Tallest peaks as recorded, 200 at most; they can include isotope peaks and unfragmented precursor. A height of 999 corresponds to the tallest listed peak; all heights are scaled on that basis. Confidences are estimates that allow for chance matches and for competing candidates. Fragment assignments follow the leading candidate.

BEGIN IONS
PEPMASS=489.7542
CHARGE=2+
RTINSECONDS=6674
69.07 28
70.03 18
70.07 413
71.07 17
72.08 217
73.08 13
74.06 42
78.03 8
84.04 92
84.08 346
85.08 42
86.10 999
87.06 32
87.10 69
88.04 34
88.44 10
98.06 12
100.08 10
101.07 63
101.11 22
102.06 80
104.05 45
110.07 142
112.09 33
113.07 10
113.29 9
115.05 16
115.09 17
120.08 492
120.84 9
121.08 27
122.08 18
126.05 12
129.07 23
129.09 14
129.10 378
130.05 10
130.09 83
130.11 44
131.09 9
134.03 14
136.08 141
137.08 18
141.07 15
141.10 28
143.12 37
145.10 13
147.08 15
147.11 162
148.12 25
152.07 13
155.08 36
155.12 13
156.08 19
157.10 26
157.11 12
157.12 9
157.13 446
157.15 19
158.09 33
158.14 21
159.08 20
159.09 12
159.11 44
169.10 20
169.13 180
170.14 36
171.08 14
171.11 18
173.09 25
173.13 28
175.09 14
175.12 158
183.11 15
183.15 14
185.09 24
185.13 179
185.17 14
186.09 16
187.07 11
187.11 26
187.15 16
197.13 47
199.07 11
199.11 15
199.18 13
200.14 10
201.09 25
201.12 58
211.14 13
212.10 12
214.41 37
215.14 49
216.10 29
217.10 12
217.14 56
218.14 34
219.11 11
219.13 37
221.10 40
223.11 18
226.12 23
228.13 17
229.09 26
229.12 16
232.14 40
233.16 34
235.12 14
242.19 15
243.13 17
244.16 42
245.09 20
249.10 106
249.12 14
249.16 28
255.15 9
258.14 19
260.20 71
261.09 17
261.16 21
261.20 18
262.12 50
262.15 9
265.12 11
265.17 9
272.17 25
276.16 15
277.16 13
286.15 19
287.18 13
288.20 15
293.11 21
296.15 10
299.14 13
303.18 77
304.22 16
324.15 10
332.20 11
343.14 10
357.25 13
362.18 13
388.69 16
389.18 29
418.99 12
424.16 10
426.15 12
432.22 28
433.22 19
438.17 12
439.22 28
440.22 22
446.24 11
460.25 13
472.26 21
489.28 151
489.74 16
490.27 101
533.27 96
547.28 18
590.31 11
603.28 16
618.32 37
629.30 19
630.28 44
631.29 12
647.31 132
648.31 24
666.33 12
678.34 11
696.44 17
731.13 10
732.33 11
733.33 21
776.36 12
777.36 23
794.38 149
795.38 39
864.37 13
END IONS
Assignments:
175.12	y(1)
303.18	y(2)
432.22	y(3)
533.27	y(4)
647.31	y(5)
794.38	y(6)
185.13	b(2)
332.20	b(3)
446.24	b(4)
158.09	y(1)-NH3
286.15	y(2)-NH3
629.30	y(5)-H2O
630.28	y(5)-NH3
776.36	y(6)-H2O
777.36	y(6)-NH3
388.69	y(6)-H2O++
389.18	y(6)-NH3++
157.13	a(2)
216.10	NT internal
233.16	IF-CO internal
261.16	IF internal
262.12	FN internal
74.06	imm(T)
84.04	imm(E-H2O)
86.10	imm(L/I)
87.06	imm(N)
101.07	imm(Q)
102.06	imm(E)
112.09	imm(R-NH3)
120.08	imm(F)
87.10	imm(L/I) iso1
121.08	imm(F) iso1
158.14	a(2) iso1
631.29	y(5)-NH3 iso1
795.38	y(6) iso1
Candidates:
#1 AIFNTEQR (50%)
#2 ALFNTEQR (50%)

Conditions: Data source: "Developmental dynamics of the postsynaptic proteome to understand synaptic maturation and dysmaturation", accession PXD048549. Species listed for the study: Callithrix jacchus and Mus musculus. Proteolytic enzyme: trypsin. MS instrument: Q Exactive HF-X | fragmentation: HCD.